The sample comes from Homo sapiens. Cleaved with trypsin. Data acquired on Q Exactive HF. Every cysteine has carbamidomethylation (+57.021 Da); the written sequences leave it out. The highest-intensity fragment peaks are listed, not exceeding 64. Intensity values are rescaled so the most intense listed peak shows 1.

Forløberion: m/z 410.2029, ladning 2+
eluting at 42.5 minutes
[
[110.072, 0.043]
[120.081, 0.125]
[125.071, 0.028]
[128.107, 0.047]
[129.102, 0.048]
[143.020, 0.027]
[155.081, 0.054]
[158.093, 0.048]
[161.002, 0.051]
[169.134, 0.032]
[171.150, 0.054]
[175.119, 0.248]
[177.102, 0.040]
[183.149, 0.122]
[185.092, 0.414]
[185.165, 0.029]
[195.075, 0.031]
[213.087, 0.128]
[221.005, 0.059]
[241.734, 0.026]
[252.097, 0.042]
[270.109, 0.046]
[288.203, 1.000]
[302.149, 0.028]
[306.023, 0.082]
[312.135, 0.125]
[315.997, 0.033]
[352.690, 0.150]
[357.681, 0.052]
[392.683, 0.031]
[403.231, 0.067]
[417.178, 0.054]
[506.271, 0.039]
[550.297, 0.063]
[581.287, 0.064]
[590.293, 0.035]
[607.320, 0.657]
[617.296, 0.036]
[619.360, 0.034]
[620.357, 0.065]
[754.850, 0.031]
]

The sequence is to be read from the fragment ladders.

From precursor m/z 410.2029 and charge 2+, the neutral mass comes to 818.391 Da.

y ions: C-terminus first, starting mass water plus a proton (19.018):
y1 175.119: +156.101 = R
y2 288.203: +113.084 = L/I
y3 403.231: +115.028 = D
y4 550.297: +147.066 = F
y5 607.320: +57.023 = G
Remainder from the last y ion to MH+: 212.08 = a gap (could be D + P, in either order)

b ladder from the N-terminus, baseline proton = 1.007:
b2 213.087: +212.080 = a gap (could be D + P, in either order)
b3 270.109: +57.022 = G
b4 417.178: +147.069 = F
What is left from the last b ion to MH+ less water: 384.21 = an open gap

Together the steps give [gap 212.080]GFDLR, with each open stretch written as its mass. Leu and Ile weigh the same, so both are written L.

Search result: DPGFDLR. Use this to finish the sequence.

212.080: DP, 212.080 by calculation
Peptide mass: 818.392 Da (calculated).

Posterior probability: 99%
Matched peaks: imm(F) = 120.081, PG internal = 155.081, y1-NH3 = 158.093, y1 = 175.119, a2 = 185.092, b2-H2O = 195.075, b2 = 213.087, b3-H2O = 252.097, b3 = 270.109, y2 = 288.203, PGF internal = 302.149, y6 2+ = 352.690, y3 = 403.231, b4 = 417.178, y4 = 550.297, y5-NH3 = 590.293, y5 = 607.320